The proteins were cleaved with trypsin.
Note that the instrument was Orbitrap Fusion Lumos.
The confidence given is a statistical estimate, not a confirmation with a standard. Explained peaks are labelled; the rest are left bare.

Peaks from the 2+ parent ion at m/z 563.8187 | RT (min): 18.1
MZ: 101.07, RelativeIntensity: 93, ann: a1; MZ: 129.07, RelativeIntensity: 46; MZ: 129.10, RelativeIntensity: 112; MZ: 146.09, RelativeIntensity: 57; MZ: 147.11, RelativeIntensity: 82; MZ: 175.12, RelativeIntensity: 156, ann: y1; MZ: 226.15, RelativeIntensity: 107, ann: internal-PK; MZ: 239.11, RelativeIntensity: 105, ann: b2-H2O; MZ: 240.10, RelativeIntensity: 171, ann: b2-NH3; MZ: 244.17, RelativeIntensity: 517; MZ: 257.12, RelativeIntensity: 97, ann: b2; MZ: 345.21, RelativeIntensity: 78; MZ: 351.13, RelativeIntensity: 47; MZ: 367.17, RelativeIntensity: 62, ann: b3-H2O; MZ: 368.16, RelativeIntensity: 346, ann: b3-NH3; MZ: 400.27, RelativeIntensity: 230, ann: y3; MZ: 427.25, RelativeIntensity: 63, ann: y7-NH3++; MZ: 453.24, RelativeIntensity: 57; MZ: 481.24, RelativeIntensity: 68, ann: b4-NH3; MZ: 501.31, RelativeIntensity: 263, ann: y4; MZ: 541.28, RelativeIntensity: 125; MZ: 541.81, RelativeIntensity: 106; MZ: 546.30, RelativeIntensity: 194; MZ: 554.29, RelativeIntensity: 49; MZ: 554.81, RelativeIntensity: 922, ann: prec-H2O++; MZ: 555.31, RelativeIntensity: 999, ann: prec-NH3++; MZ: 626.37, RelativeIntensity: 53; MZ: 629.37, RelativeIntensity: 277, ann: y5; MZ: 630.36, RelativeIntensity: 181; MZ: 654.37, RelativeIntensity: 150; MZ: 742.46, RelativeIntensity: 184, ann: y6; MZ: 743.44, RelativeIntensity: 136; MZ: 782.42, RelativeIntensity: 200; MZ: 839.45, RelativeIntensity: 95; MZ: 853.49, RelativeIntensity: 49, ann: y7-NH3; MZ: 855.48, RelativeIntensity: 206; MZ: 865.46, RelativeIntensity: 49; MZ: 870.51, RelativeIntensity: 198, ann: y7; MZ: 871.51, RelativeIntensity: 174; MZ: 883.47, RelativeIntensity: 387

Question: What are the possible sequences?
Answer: QQQIQTPKR [99%]

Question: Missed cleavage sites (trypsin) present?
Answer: Cleavage did not occur after K8; the total is 1.

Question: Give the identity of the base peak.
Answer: The signal at m/z 555.31 corresponds to prec-NH3++, namely the whole peptide after loss of ammonia.

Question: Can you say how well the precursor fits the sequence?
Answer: Referenced to the computed m/z of 563.8200, the error is -2.3 ppm.

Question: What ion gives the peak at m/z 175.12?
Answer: The identity of the m/z 175.12 peak is y1: the last residue (R), charge 1+.